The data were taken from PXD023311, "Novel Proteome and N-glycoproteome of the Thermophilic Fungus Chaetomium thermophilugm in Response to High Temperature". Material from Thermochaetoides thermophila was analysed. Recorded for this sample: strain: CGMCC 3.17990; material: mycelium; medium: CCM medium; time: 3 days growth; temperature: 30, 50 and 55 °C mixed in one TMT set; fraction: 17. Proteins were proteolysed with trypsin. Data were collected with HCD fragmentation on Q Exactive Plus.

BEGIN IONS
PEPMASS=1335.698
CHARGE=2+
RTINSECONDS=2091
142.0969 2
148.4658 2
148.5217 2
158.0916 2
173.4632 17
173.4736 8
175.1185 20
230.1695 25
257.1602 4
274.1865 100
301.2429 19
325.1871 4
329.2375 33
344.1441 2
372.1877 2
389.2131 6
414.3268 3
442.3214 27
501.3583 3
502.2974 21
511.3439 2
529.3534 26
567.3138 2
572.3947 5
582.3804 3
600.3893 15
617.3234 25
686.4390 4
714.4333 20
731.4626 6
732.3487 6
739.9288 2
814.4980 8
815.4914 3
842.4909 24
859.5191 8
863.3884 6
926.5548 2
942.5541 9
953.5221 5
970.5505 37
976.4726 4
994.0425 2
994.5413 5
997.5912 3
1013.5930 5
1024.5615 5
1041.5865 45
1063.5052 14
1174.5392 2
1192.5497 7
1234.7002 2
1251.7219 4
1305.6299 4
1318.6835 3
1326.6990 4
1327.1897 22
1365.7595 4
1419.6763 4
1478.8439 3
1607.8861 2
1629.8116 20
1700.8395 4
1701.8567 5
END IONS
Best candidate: (tmt)-VLSANQQAPLNIESLMDDIDVR, almost certain, 99%
Theoretical neutral mass: 2669.3897 Da
Explained intensity: 91%
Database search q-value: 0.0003
Protein: Uncharacterized protein (CTHT_0029880, G0S8H3)
Protein positions: 275-296
Organism: Chaetomium thermophilum
Neutral mass: 2669.381 Da
Assigned peaks:
158.09,y1-NH3
175.12,y1
230.17,intact tag
257.16,y2-NH3
274.19,y2
301.24,a1
325.19,int PLN
329.24,b1
344.14,int DDI
372.19,y3-NH3
389.21,y3
414.33,a2
442.32,b2
501.36,a3
502.30,y4
511.34,b3-H2O
529.35,b3
567.31,int PLNIE
572.39,a4
582.38,b4-H2O
600.39,b4
617.32,y5
686.44,a5
714.43,b5
732.35,y6
814.50,a6
842.49,b6
863.39,y7
942.55,a7
953.52,b7-NH3
970.55,b7
976.47,y8
1013.59,a8
1024.56,b8-NH3
1041.59,b8
1063.51,y9
1174.54,y10-H2O
1192.55,y10
1234.70,b10-NH3
1251.72,b10
1305.63,y11
1326.70,prec-H2O^2
1327.19,prec-NH3^2
1365.76,b11
1419.68,y12
1478.84,b12
1607.89,b13
1629.81,y14
1700.84,y15
1701.86,y15 M+1